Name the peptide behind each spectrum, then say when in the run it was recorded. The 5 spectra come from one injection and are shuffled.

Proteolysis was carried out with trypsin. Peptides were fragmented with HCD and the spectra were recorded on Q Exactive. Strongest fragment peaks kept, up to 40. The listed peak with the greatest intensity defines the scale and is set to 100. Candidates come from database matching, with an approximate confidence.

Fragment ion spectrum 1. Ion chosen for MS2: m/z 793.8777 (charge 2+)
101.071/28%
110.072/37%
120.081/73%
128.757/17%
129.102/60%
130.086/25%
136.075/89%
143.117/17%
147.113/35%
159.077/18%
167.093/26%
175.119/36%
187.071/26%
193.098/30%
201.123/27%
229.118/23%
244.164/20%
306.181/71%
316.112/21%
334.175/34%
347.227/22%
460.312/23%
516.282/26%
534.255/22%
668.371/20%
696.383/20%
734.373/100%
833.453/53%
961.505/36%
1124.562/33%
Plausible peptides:
1. GEEFYQVSLGGSASR, 99%
Labelled peaks: 734.373 [y8+]; 136.075 [immonium Y]; 120.081 [immonium F]; 833.453 [y9+]; 175.119 [y1+]; 961.505 [y10+]; 1124.562 [y11+]; 101.071 [immonium Q]; 201.123 [int(SL)]; 187.071 [b2+]; 534.255 [y6+]; 316.112 [b3+]; 159.077 [a2+]
Recorded at 47.9 min

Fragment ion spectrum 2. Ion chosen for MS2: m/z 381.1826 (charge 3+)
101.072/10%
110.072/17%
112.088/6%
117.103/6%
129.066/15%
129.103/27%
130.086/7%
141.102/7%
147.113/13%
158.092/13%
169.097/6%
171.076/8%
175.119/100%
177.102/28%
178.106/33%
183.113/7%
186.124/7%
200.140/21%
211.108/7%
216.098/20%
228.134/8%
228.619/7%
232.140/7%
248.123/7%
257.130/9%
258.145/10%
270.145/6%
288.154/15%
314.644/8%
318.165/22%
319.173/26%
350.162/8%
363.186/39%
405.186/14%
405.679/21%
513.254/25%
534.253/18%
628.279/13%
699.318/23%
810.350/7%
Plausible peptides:
1. TNVQADGHSGR, 99%
Labelled peaks: 175.119 [y1+]; 319.173 [y3+]; 513.254 [y5+]; 699.318 [y7+]; 200.140 [int(VQ-CO)]; 405.679 [y8-NH3++]; 216.098 [b2+]; 110.072 [immonium H]; 405.186 [y8-H2O++]; 158.092 [y1-NH3+]; 628.279 [y6+]; 101.072 [immonium Q]; 257.130 [y5++]; 314.644 [y6++]; 228.134 [int(VQ)]; 350.162 [y7++]; 810.350 [y8-NH3+]; 228.619 [y4++]; 248.123 [y5-H2O++]; 232.140 [y2+]; 112.088 [immonium R-NH3]
Recorded at 7.9 min

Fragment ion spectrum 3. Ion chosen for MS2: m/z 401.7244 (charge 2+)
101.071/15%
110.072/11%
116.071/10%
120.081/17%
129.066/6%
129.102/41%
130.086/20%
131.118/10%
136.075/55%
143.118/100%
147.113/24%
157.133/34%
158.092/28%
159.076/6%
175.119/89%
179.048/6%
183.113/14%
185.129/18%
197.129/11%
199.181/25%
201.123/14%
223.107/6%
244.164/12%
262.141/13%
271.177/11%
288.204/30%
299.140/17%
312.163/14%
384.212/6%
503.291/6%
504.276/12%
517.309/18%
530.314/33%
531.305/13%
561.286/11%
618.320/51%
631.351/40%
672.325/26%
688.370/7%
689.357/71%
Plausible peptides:
1. IANSELR, 98%
Labelled peaks: 175.119 [y1+]; 689.357 [y6+]; 618.320 [y5+]; 157.133 [a2+]; 288.204 [y2+]; 158.092 [y1-NH3+]; 672.325 [y6-NH3+]; 185.129 [b2+]; 504.276 [y4+]; 271.177 [a3+]
Recorded at 15.9 min

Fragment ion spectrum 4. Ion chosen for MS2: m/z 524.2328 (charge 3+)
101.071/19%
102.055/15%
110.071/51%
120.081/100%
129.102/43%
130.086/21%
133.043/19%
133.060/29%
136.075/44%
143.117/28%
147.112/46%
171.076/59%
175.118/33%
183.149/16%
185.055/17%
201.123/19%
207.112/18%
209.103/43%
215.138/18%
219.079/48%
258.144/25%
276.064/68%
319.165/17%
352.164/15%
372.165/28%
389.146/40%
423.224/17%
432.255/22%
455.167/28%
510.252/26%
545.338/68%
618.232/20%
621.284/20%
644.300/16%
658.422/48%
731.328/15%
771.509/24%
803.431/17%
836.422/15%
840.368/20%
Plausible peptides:
1. DMAHYISDQSFEK, 99%
Labelled peaks: 120.081 [immonium F]; 110.071 [immonium H]; 219.079 [a2+]; 147.112 [y1+]; 136.075 [immonium Y]; 129.102 [y1-H2O+]; 455.167 [b4+]; 372.165 [int(AHY)]; 510.252 [y4+]; 258.144 [y2-H2O+]; 130.086 [y1-NH3+]; 840.368 [y7+]; 618.232 [b5+]; 621.284 [y5-NH3+]; 101.071 [immonium Q]; 423.224 [y3+]; 731.328 [b6+]; 102.055 [immonium E]
Recorded at 45.2 min

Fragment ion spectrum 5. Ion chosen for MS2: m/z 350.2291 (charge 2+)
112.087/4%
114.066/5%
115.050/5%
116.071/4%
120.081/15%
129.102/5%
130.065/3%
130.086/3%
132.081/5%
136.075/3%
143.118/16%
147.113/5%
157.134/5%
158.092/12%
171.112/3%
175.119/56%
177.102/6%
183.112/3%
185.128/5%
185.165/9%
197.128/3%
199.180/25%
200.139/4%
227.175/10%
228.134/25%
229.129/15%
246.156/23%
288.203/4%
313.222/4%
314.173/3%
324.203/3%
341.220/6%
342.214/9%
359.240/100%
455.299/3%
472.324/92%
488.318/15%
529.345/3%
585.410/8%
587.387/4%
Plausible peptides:
1. GGLILAR, 95%
Labelled peaks: 359.240 [y3+]; 472.324 [y4+]; 175.119 [y1+]; 228.134 [b3+]; 199.180 [int(LI-CO)]; 246.156 [y2+]; 143.118 [int(GL-CO)]; 229.129 [y2-NH3+]; 158.092 [y1-NH3+]; 227.175 [int(LI)]; 342.214 [y3-NH3+]; 585.410 [y5+]; 341.220 [b4+]; 115.050 [b2+]; 185.128 [int(LA)]; 157.134 [int(LA-CO)]; 313.222 [a4+]; 200.139 [a3+]; 112.087 [immonium R-NH3]; 455.299 [y4-NH3+]; 171.112 [int(GL)]
Recorded at 33.7 min